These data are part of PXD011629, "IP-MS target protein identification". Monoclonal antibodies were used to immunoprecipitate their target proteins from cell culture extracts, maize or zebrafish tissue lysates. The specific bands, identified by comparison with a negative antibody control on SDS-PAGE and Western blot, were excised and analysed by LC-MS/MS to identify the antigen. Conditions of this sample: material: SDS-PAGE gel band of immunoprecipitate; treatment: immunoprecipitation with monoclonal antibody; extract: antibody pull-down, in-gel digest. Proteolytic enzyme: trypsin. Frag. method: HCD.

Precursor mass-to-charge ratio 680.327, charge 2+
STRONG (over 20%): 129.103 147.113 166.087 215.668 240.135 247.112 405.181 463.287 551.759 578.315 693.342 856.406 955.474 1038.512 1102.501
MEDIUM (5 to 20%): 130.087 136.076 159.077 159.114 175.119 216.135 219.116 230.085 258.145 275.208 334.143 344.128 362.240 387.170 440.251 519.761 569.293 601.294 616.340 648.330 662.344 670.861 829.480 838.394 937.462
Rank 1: ASVM(ox)VYDDTSKK, probability 0.99
Formula: C57H94N14O22S; Theoretical neutral mass: 1358.6388 Da; Backbone bonds with an ion: 10 of 11
Fragment ions: 129.103 = y(1)-H2O | 130.087 = y(1)-NH3 | 136.076 = imm(Y) | 147.113 = y(1) | 159.077 = b(2) | 216.135 = internal-SK | 219.116 = internal-VM(ox)-CO | 240.135 = b(3)-H2O | 247.112 = internal-VM(ox) | 258.145 = b(3) | 275.208 = y(2) | 334.143 = internal-SVM(ox) | 362.240 = y(3) | 387.170 = b(4)-H2O | 405.181 = b(4) | 440.251 = b(5)-CH4SO | 463.287 = y(4) | 519.761 = y(9)-CH4SO++ | 551.759 = y(9)++ | 569.293 = y(10)-CH4SO++ | 578.315 = y(5) | 601.294 = y(10)++ | 648.330 = prec-CH4SO++ | 693.342 = y(6) | 838.394 = y(7)-H2O | 856.406 = y(7) | 937.462 = y(8)-H2O | 955.474 = y(8) | 1038.512 = y(9)-CH4SO | 1102.501 = y(9)